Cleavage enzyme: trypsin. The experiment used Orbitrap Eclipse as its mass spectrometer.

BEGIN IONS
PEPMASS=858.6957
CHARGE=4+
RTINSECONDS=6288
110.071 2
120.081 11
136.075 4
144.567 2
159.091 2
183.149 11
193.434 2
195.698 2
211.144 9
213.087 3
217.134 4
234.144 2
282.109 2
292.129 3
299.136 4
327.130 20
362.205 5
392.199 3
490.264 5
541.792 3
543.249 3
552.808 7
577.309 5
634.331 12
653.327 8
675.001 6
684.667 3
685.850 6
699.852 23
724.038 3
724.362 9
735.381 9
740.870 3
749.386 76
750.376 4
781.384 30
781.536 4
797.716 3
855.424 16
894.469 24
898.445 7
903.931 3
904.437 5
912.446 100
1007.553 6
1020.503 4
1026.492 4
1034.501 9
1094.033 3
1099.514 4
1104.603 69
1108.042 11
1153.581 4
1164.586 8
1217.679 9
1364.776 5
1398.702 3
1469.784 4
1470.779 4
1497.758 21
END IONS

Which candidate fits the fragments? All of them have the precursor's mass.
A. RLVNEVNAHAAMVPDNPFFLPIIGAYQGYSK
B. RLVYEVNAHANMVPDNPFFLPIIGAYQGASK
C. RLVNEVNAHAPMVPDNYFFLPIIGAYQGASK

B, that is, RLVYEVNAHANMVPDNPFFLPIIGAYQGASK. Matches (b and y ions) = 4 for A, 24 for B and 15 for C.

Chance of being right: 0.99
Annotated peaks: 110.07 [immonium H], 120.08 [immonium F], 136.08 [immonium Y], 183.15 [int. LP-CO], 211.14 [int. LP], 213.09 [int. PD], 234.14 [y2], 292.13 [int. YQ], 327.13 [int. PDN], 362.21 [y4], 392.20 [int. PFF], 490.26 [y5], 541.79 [b9^2+], 552.81 [y11^2+], 577.31 [b10^2+], 634.33 [b11^2+], 653.33 [y6], 699.85 [b12^2+], 724.36 [y7], 740.87 [b13-NH3^2+], 749.39 [b13^2+], 781.38 [y8], 855.42 [b15^2+], 894.47 [y9], 903.93 [b16-NH3^2+], 904.44 [b16-NH3^2+ M+1], 912.45 [b16^2+], 1007.55 [y10], 1034.50 [b18^2+], 1099.51 [b19-NH3^2+], 1104.60 [y11], 1108.04 [b19^2+], 1164.59 [b20^2+], 1217.68 [y12], 1364.78 [y13], 1398.70 [b12], 1497.76 [b13]